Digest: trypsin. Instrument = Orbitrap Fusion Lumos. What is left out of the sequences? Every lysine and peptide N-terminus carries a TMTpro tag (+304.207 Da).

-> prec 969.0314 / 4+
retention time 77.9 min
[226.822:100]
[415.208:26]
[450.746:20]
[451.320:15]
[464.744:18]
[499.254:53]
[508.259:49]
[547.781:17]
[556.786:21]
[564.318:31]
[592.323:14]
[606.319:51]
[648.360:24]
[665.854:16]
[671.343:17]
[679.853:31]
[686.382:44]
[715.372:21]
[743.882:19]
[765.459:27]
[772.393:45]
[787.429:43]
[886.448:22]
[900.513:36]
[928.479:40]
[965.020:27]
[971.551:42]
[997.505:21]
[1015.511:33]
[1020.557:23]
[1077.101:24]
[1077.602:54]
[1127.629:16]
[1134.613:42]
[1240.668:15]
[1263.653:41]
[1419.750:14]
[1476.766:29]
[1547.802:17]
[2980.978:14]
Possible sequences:
  VMAAIEEEPVRQPATLIPEAQPAPHQWQK [tentative]
Fragment matches:
[226.822:100] (?)
[415.208:26] (?)
[450.746:20] (?)
[451.320:15] (y1)
[464.744:18] (?)
[499.254:53] (?)
[508.259:49] (?)
[547.781:17] (?)
[556.786:21] (?)
[564.318:31] (y6^2+)
[592.323:14] (?)
[606.319:51] (?)
[648.360:24] (y8^2+)
[665.854:16] (?)
[671.343:17] (?)
[679.853:31] (?)
[686.382:44] (?)
[715.372:21] (?)
[743.882:19] (?)
[765.459:27] (y3)
[772.393:45] (?)
[787.429:43] (?)
[886.448:22] (?)
[900.513:36] (?)
[928.479:40] (?)
[965.020:27] (?)
[971.551:42] (?)
[997.505:21] (?)
[1015.511:33] (?)
[1020.557:23] (b16^2+)
[1077.101:24] (b17^2+)
[1077.602:54] (b17^2+ 13C)
[1127.629:16] (y6)
[1134.613:42] (?)
[1240.668:15] (?)
[1263.653:41] (?)
[1419.750:14] (?)
[1476.766:29] (?)
[1547.802:17] (?)
[2980.978:14] (?)
Another precursor seems to contribute: NHDTGVSPVFAGGVEYAITPEIATR, charge 3, m/z 969.17; its peaks: 671.343 [b3]; 686.382 [y6]; 772.393 [b4]; 787.429 [y7]; 900.513 [y8]; 928.479 [b6]; 971.551 [y9]; 1015.511 [b7]; 1134.613 [y10]; 1263.653 [y11]; 1419.750 [y13]; 1476.766 [y14]; 1547.802 [y15]